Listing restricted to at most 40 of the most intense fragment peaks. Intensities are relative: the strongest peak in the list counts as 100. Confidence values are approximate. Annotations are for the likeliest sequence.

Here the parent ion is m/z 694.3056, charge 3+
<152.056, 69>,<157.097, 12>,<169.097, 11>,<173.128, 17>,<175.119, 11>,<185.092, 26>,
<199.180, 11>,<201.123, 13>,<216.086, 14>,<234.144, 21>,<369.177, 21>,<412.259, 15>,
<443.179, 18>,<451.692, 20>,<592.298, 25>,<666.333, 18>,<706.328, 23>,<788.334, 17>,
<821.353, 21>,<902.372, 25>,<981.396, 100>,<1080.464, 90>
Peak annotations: 173.13 (a2), 201.12 (b2), 234.14 (y2), 592.30 (y5), 706.33 (y6), 788.33 (b7), 821.35 (y7), 902.37 (b8), 981.40 (y8), 1080.46 (y9)
Leading candidate: VTC[Carbamidomethyl]QGNQNVVC[Carbamidomethyl]DNTQESK
Est. probability: 99%
PTMs: carbamidomethylation on C3 and carbamidomethylation on C11
Formula: C80H133N27O34S2
Monoisotopic mass: 2079.8950 Da
Precursor error: +0.0 ppm
Backbone bonds with an ion: 9 of 17
Measured neutral mass: 2079.895 Da
Order taken from the database: V1-T2, C3-Q7, T14-E16, S17-K18

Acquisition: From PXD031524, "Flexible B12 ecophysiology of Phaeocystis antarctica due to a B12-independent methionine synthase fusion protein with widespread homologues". The sample was obtained from Phaeocystis antarctica. The study examines how the Antarctic haptophyte Phaeocystis antarctica responds to a matrix of iron and vitamin B12 conditions, testing whether it requires B12. Cultures were analysed by label-free shotgun proteomics with proteogenomics, which detected a B12-independent methionine synthase fusion protein (MetE-fusion). Proteolytic enzyme: trypsin. Spectrometer: Q Exactive.